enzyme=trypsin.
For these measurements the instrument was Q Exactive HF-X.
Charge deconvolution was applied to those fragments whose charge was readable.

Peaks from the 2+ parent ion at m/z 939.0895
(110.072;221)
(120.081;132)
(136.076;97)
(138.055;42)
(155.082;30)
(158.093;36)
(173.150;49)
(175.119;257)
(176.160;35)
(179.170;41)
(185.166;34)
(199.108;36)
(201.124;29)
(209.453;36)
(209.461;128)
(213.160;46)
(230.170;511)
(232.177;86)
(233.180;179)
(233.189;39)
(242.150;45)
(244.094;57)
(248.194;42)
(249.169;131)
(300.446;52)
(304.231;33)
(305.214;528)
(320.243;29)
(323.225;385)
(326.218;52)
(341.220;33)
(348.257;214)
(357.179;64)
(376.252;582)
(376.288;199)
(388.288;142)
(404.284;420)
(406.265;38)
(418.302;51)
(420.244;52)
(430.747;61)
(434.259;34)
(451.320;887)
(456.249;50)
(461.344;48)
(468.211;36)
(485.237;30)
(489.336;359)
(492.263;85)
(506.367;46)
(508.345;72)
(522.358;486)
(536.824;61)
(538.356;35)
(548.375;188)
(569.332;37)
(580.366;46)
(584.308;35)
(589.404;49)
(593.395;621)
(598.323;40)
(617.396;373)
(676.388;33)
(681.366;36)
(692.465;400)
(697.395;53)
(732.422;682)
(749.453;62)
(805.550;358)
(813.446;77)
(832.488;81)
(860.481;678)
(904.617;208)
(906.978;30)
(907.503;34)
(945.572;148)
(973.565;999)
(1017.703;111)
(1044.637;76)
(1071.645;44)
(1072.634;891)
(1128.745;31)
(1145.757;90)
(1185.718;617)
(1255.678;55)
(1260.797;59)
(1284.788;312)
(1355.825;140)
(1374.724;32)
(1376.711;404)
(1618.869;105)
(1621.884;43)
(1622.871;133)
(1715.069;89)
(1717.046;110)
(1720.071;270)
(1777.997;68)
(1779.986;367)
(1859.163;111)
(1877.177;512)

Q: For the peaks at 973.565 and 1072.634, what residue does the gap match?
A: The observed gap, 99.069, agrees with the residue mass of valine (V), 99.068.

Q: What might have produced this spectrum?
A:
#1 (tmtpro)-ALQDQLVLVAAK(tmtpro) - 0.99

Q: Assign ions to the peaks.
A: [(973.565, "b6"), (1072.634, "b7"), (451.320, "y1"), (732.422, "b4"), (860.481, "b5"), (593.395, "y3"), (1185.718, "b8"), (376.252, "b1"), (305.214, "intact tag"), (1877.177, "precursor"), (522.358, "y2"), (692.465, "y4"), (617.396, "b3"), (489.336, "b2"), (805.550, "y5"), (1284.788, "b9"), (348.257, "a1"), (904.617, "y6"), (945.572, "a6"), (1355.825, "b10"), (1017.703, "y7"), (1145.757, "y8"), (832.488, "a5"), (1044.637, "a7"), (357.179, "int. LQD"), (1260.797, "y9"), (244.094, "int. QD"), (456.249, "int. DQLV"), (589.404, "a3"), (461.344, "a2"), (213.160, "int. LV"), (242.150, "int. LQ"), (185.166, "int. LV-CO"), (341.220, "int. QLV"), (485.237, "int. LQDQ")]

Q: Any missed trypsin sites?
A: None were missed.